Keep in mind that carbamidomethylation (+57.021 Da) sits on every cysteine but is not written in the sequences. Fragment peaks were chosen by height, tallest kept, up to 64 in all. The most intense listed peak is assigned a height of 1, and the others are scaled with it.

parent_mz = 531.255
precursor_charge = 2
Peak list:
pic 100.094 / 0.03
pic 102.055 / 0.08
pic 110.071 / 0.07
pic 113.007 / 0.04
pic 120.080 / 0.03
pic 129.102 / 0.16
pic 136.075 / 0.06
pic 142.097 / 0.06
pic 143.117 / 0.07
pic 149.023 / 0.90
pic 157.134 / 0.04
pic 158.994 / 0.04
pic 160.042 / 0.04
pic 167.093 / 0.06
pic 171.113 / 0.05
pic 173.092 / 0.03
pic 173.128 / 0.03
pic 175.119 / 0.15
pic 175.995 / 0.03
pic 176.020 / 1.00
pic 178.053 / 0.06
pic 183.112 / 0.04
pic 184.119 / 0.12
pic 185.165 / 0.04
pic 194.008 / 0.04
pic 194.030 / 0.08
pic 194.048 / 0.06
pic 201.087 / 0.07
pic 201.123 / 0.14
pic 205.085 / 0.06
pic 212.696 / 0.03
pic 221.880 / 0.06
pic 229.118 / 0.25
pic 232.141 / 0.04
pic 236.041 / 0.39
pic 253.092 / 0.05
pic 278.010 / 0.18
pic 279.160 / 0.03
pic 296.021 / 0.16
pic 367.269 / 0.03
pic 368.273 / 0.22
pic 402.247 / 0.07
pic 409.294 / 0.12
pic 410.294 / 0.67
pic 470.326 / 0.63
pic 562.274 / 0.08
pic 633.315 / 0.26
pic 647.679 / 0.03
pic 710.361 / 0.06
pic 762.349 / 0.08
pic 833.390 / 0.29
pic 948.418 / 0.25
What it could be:
* IDAEACGLGR, probability 99%
Molecular formula: C42H72N14O16S; Theoretical neutral mass: 1060.4971 Da; Bonds covered: 8 of 9; Stretches of unproven order: G7-L8
Fragment assignments: 833.390 (y8) | 633.315 (y6) | 948.418 (y9) | 229.118 (b2) | 175.119 (y1) | 201.123 (a2) | 762.349 (y7) | 102.055 (E immonium) | 562.274 (y5) | 402.247 (y4) | 232.141 (y2)

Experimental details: The proteins were cleaved with trypsin. Instrument of acquisition: Orbitrap Fusion. These are deconvoluted peaks, so an ion of higher charge, the precursor included, can appear at its 1+ m/z.